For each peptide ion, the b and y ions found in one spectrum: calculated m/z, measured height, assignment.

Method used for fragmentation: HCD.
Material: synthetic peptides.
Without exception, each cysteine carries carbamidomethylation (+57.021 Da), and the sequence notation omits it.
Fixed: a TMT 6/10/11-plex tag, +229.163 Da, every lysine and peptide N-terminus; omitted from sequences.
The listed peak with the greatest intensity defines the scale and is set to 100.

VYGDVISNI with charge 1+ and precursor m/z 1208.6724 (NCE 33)
329.239 43 b1
492.302 18 b2
549.323 7 b3
664.350 100 b4
763.419 54 b5
876.503 38 b6
963.535 14 b7
1077.578 10 b8

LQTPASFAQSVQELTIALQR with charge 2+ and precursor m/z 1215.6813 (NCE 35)
175.119 22 y1
303.178 7 y2
343.254 67 b1
416.262 9 y3
471.313 100 b2
487.299 24 y4
572.361 97 b3
600.383 12 y5
669.413 2 b4
701.430 17 y6
740.450 20 b5
814.515 27 y7
827.482 22 b6
930.005 4 y17++
943.557 12 y8
974.551 21 b7
980.529 1 y18++
1044.558 2 y19++
1045.588 22 b8
1071.616 22 y9
1170.684 13 y10
1173.646 21 b9
1257.716 31 y11
1260.679 15 b10
1359.747 14 b11
1385.775 20 y12
1456.812 32 y13
1487.806 8 b12
1603.880 19 y14
1616.848 9 b13
1690.912 21 y15
1729.932 6 b14
1761.949 9 y16
1830.980 3 b15
1859.002 98 y17
1944.064 3 b16
1960.050 23 y18

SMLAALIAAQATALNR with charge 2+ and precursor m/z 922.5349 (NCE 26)
175.119 18 y1
289.162 13 y2
317.202 22 b1
402.246 14 y3
448.243 35 b2
473.283 20 y4
561.327 58 b3
574.331 17 y5
632.364 66 b4
645.368 23 y6
703.401 62 b5
773.426 27 y7
816.485 88 b6
844.464 52 y8
915.501 100 y9
929.569 88 b7
1000.606 53 b8
1028.585 69 y10
1071.643 29 b9
1141.669 42 y11
1199.702 18 b10
1212.706 48 y12
1270.739 16 b11
1283.743 52 y13
1371.787 12 b12
1396.827 29 y14
1442.824 7 b13
1527.868 17 y15
1669.951 7 b15

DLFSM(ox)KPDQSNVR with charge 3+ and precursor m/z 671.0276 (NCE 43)
175.119 58 y1
274.187 7 y2
345.197 87 b1
388.230 8 y3
458.281 48 b2
475.262 10 y4
586.833 8 y8++
603.321 100 y5
605.350 36 b3
692.382 25 b4
704.881 4 b8++
718.348 4 y6
815.401 46 y7

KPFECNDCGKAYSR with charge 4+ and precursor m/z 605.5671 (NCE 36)
175.119 40 y1
294.218 80 b1++
416.278 10 b3++
480.800 30 b4++
535.784 100 y7++
560.815 10 b5++
587.428 20 b1
642.006 20 b10+++
665.685 20 b11+++
675.350 80 b7++
720.039 20 b12+++
730.335 20 y10++
749.050 30 b13+++
794.856 20 y11++
868.390 20 y12++
916.917 90 y13++

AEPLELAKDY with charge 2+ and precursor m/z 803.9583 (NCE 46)
301.207 89 b1
430.250 100 b2
527.303 27 b3
640.387 30 b4
654.366 19 y3
725.403 18 y4
769.429 55 b5
838.487 14 y5
882.513 16 b6
953.551 6 b7
967.530 7 y6
1080.614 3 y7
1177.667 8 y8